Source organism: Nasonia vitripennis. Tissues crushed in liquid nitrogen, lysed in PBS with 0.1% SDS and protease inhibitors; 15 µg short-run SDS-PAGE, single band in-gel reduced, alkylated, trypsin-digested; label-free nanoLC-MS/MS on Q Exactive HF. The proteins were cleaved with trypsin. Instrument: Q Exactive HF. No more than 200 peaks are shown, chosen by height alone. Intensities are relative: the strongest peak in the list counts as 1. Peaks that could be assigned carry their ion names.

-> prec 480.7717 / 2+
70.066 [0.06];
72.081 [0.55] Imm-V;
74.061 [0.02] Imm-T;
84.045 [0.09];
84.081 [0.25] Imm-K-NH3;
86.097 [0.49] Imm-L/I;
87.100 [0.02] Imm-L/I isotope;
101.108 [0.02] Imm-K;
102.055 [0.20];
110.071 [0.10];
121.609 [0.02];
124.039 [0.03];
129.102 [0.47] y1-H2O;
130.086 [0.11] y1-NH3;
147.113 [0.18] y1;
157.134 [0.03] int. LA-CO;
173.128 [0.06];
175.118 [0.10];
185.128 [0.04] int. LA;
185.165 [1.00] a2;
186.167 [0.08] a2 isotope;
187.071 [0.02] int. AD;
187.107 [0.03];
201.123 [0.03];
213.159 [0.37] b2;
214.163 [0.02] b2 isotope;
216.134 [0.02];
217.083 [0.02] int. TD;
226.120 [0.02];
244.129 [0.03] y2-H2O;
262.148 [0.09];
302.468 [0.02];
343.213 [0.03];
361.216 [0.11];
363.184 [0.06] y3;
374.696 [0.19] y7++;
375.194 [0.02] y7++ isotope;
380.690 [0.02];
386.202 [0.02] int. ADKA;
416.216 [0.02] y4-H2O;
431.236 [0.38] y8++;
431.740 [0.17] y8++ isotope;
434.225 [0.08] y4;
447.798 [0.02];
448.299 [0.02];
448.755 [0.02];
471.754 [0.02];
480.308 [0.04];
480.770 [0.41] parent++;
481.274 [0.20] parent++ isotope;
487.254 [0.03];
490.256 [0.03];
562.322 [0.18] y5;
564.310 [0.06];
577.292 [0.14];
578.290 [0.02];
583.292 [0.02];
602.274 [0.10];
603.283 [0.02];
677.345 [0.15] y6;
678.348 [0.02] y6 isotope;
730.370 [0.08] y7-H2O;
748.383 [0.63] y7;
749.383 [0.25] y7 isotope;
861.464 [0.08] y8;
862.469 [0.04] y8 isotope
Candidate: VLADKATDK (99%)
Modifications: none; Formula: C41H73N11O15; Calculated monoisotopic mass: 959.5288 Da; Precursor error: +0.1 ppm; Cleavages seen: 7 of 8; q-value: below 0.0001